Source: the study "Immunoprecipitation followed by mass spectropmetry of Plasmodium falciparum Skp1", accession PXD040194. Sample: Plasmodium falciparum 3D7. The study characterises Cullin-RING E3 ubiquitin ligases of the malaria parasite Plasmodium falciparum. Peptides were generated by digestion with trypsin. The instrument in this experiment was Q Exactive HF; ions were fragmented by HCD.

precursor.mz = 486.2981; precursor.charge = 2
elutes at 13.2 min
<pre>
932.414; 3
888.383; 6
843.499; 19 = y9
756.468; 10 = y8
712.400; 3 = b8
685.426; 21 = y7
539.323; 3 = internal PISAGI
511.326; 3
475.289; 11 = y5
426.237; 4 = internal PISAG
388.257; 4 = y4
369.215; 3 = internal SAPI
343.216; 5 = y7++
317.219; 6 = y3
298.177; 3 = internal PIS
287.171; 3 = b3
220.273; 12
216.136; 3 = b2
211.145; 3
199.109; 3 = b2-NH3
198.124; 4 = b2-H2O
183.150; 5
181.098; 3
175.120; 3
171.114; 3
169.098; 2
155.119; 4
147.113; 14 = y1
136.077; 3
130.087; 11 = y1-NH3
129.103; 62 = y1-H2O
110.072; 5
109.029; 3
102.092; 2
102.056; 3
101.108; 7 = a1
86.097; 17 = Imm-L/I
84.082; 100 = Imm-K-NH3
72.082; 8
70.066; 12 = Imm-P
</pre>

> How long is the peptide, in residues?
Residues: 10.

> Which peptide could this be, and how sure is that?
KSAPISAGIK
Assignment confidence: 99%

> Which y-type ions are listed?
y1, y3, y4, y5, y7, y8 and y9.

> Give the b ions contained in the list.
b2, b3 and b8.

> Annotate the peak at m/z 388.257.
m/z 388.257 is y4: the last 4 residues (AGIK), charge 1+.

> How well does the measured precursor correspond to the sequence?
With a calculated m/z of 486.2978, the error comes to +0.5 ppm.